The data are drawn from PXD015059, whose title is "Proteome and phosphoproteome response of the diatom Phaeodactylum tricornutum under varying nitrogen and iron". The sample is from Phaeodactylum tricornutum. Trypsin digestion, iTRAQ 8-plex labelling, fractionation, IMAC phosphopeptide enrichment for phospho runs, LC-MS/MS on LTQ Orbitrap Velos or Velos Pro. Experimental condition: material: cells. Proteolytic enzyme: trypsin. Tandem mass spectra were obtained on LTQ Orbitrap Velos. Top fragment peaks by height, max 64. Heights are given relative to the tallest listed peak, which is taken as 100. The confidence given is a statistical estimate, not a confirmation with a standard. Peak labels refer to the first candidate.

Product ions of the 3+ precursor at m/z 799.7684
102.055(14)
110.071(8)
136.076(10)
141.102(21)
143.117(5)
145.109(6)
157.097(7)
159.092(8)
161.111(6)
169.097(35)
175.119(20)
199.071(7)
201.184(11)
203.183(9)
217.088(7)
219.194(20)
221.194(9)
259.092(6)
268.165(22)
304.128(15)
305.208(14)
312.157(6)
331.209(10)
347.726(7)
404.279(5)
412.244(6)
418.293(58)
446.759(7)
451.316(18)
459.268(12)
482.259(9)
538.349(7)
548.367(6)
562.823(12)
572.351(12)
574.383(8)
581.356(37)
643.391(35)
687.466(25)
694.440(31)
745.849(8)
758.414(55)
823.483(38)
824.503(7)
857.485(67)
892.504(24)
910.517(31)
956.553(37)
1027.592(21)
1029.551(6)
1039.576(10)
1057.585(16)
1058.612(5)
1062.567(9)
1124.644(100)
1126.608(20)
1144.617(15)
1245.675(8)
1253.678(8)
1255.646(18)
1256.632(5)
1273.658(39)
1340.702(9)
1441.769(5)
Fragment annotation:
m/z 175.119: y1 +R
m/z 331.209: y3 +GV
m/z 459.268: y4 +Q
m/z 572.351: y5 +I
m/z 643.391: y6 +A
m/z 758.414: y7 +D
m/z 857.485: y8 +V
m/z 956.553: y9 +V
m/z 1027.592: y10 +A
m/z 1124.644: y11 +P
m/z 562.823: y11²⁺
m/z 1253.678: y12 +E
m/z 1340.702: y13 +S
m/z 418.293: b1 +(+304.21)-I
m/z 581.356: b2 +Y
m/z 694.440: b3 +L
m/z 823.483: b4 +E
m/z 910.517: b5 +S
m/z 1057.585: b6 +F
m/z 1144.617: b7 +S
m/z 1273.658: b8 +E
m/z 1441.769: b10 +PA
m/z 892.504: b5-H2O
m/z 1039.576: b6-H2O
m/z 1126.608: b7-H2O
m/z 1255.646: b8-H2O
m/z 141.102: int. PA-CO
m/z 157.097: int. GV
m/z 169.097: int. PA
m/z 268.165: int. PAV
m/z 482.259: int. PAVVD
m/z 102.055: Imm-E
m/z 136.076: Imm-Y
Potential peptides:
1. (+304.21)-IYLESFSEPAVVDAIQGVR | 0.99
Theoretical neutral mass: 2396.2894 Da
Error: -2.5 ppm
Share of listed intensity explained: 76%
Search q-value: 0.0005
Source protein: Transcription elongation factor SPT5 (PHATRDRAFT_47388, B7G376)
Organism: Phaeodactylum tricornutum
Measured neutral mass: 2396.283 Da